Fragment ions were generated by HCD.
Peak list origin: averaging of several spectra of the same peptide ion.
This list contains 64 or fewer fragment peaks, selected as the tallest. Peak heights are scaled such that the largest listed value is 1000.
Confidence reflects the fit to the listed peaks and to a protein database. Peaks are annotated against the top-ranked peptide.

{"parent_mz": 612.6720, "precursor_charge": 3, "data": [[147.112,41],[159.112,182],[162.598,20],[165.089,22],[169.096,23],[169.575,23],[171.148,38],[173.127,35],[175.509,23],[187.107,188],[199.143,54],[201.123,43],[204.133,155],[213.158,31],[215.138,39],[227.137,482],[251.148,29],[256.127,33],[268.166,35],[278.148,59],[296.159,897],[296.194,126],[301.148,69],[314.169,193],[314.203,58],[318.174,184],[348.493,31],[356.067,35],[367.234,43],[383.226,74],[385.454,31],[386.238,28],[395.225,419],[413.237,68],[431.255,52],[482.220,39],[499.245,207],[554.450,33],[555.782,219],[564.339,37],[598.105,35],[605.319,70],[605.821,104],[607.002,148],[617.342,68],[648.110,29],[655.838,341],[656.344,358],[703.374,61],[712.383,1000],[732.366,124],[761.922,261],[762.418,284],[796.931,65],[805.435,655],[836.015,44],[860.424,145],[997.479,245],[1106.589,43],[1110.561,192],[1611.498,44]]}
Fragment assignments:
ion	m/z
y_1 +K	147.112
y_2 +G	204.133
y_3 +N	318.174
y_4 +L	431.255
y_5 +W	617.342
y_6 +D	732.366
y_7 +Q	860.424
y_8 +H	997.479
y_8++	499.245
y_9 +L	1110.561
y_9++	555.782
y_10++ +V	605.319
y_11++ +T	655.838
y_12++ +L	712.383
y_13++ +V	761.922
y_14++ +S	805.435
b_2 +V[Formyl]V	227.137
b_3 +S	314.169
b_4 +V	413.237
b_12++	703.374
y_2-NH3	187.107
y_3-NH3	301.148
b_3-H2O	296.159
b_4-H2O	395.225
a_2	199.143
int TV-CO	173.127
int TV	201.123
int VL	213.158
int LT	215.138
int LH	251.148
int VLT-H2O	296.194
int VLT	314.203
y_10++ M+1	605.821
y_11++ M+1	656.344
y_13++ M+1	762.418
Match: V[Formyl]VSVLTVLHQDWLNGK
Posterior probability: 0.99
Monoisotopic mass: 1834.9941 Da | Share of listed intensity explained: 86% | Stretches of unproven order: V1-V2